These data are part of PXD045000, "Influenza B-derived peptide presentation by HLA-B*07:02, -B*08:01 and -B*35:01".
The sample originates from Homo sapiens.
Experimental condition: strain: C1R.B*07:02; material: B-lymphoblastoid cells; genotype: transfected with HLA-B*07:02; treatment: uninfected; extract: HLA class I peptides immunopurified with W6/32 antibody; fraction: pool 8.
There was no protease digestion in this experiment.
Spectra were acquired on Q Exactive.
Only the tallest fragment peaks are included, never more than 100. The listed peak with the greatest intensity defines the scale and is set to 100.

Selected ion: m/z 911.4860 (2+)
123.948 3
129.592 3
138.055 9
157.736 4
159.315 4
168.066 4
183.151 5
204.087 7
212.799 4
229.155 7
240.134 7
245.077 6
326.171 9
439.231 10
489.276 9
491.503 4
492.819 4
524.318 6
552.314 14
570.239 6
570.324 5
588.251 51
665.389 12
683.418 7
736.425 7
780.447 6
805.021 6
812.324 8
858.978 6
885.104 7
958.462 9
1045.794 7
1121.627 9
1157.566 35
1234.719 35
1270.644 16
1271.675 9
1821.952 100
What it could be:
- [Gln->pyro-Glu]-QKAQILAQKELPIDED (confidence 99%)
Theoretical neutral mass: 1820.9520 Da; Mass error: +3.0 ppm; Matched intensity: 73%; Bond coverage: 9 of 15; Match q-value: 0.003; Neutral mass: 1820.957 Da; Order not shown by the fragments: Q1-K2, A3-Q4, K9-E10, P12-D14, E15-D16
Peak assignments:
588.251 y5
958.462 y8
1157.566 y10
1270.644 y11
240.134 b2
439.231 b4
552.314 b5
665.389 b6
736.425 b7
1121.627 b10
1234.719 b11
780.447 b14++
245.077 y2-H2O
570.239 y5-H2O
524.318 a5
1821.952 parent
326.171 internal PID